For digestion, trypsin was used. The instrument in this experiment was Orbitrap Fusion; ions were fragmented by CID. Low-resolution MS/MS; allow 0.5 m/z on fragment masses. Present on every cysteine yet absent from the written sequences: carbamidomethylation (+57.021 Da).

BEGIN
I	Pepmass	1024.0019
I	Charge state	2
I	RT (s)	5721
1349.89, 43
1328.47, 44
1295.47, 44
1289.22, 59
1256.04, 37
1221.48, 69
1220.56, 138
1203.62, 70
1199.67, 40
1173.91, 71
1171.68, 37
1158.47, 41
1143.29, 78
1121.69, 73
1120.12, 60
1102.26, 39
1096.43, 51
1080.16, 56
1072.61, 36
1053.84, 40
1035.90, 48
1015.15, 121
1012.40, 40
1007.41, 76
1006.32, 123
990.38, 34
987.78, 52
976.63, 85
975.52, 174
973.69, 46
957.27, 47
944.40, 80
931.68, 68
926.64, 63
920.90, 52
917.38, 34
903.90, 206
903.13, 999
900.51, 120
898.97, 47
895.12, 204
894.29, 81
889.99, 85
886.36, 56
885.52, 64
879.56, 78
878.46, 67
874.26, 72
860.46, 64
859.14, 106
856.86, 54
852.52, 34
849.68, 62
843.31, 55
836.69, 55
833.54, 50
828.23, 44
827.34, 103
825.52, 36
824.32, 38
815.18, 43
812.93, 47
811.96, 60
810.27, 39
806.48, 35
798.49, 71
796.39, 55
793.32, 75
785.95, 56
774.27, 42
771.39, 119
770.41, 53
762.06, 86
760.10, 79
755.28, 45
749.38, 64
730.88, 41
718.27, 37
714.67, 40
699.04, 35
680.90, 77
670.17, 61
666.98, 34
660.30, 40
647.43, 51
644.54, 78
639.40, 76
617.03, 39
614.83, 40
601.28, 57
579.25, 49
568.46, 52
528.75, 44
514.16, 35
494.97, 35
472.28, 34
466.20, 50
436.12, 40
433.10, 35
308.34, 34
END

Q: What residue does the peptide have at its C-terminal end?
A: N (asparagine).

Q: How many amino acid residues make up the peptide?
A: 19 amino acid residues.

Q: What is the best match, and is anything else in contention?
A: ELPGSTELTGSTNLITHYN
Confidence: very strong, 99%

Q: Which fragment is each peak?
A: {"433.10": "y_3", "466.20": "b_5-18", "827.34": "b_8", "828.23": "b_8 M+1", "874.26": "y_7", "900.51": "a_9", "903.13": "y_17^2", "975.52": "y_8", "976.63": "y_8 M+1", "1015.15": "prec-18^2", "1072.61": "b_11", "1220.56": "y_11", "1221.48": "y_11 M+1"}